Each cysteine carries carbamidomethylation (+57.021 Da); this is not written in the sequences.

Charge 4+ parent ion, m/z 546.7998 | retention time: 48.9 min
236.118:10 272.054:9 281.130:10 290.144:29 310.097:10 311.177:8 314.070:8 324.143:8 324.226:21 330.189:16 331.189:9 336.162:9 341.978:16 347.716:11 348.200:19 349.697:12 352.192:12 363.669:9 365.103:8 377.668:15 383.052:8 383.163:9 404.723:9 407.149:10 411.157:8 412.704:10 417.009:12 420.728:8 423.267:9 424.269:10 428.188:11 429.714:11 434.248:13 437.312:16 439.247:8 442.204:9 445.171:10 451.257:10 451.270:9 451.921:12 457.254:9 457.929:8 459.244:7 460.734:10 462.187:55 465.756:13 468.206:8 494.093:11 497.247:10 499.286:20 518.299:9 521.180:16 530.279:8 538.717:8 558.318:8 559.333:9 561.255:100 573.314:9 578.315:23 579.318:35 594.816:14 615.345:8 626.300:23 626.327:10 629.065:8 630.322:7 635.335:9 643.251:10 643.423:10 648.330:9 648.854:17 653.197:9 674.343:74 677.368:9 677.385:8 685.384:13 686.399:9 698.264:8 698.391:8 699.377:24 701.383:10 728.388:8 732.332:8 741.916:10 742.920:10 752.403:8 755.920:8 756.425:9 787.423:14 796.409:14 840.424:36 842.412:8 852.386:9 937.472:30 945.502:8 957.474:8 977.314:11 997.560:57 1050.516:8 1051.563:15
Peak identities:
- y2, 290.144
- y4, 462.187
- y5, 561.255
- y5^2, 281.130
- y6, 674.343
- y7, 787.423
- y9, 997.560
- y9^2, 499.286
- b3, 352.192
- b4, 451.270
- b5, 579.318
- b7, 840.424
- b7^2, 420.728
- b8, 937.472
- b12^2, 699.377
- b13^2, 755.920
- y4-NH3, 445.171
- y11-H2O^2, 615.345
- b8-NH3^2, 460.734
- a4, 423.267
- internal PII, 324.226
- internal PIH, 348.200
- b13^2 M+1, 756.425
Ranking:
#1 ITHVQFNPIHPIIIVGDDR (moderate, 65%)
#2 LTHVQFNPIHPIIIVGDDR (very low, 30%)
The sequence fits with Ile and with Leu.
Observed mass: 2183.170 Da

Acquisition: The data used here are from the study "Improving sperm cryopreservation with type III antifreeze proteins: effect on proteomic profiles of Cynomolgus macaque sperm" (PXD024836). Proteins were subjected to digestion with trypsin. For these measurements the instrument was timsTOF Pro.